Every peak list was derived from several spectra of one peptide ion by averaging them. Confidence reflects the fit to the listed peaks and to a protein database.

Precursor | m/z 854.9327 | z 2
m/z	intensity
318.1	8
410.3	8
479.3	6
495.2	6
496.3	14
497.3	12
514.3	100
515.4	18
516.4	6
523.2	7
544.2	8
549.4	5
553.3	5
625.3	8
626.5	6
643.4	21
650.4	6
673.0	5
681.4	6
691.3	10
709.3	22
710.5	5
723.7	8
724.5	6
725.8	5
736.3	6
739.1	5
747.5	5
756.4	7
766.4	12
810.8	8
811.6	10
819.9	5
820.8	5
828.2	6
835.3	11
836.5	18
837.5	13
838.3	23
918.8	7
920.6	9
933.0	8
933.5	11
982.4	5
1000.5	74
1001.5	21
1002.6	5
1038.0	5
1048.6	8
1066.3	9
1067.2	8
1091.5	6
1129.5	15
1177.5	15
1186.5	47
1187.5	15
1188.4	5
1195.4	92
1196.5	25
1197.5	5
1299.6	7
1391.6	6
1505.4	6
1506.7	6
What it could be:
1. FDFLGEFPLEPVNGK, 99%
Mods: none | Elemental formula: C82H117N17O23 | Theoretical neutral mass: 1707.8508 Da | Source protein: UDP-N-acetylmuramate--L-alanine ligase (murC, P17952) | Species: Escherichia coli
Peak assignments:
318.1 y3
410.3 b3
495.2 a4
496.3 y5-H2O
514.3 y5
515.4 y5 13C
523.2 b4
625.3 y6-H2O
643.4 y6
650.4 y12 2+
681.4 a6
691.3 b6-H2O
709.3 b6
756.4 y7
835.3 y8-H2O
836.5 y8-NH3
837.5 y8-NH3 13C
838.3 b7-H2O
982.4 y9-H2O
1000.5 y9
1001.5 y9 13C
1048.6 b9-H2O
1066.3 b9
1067.2 b9 13C
1129.5 y10
1177.5 b10-H2O
1186.5 y11
1187.5 y11 13C
1195.4 b10
1196.5 b10 13C
1299.6 y12
1391.6 b12

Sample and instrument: Sample species: Escherichia coli. Fragmentation used: CID. Fragment tolerance: 0.5 m/z.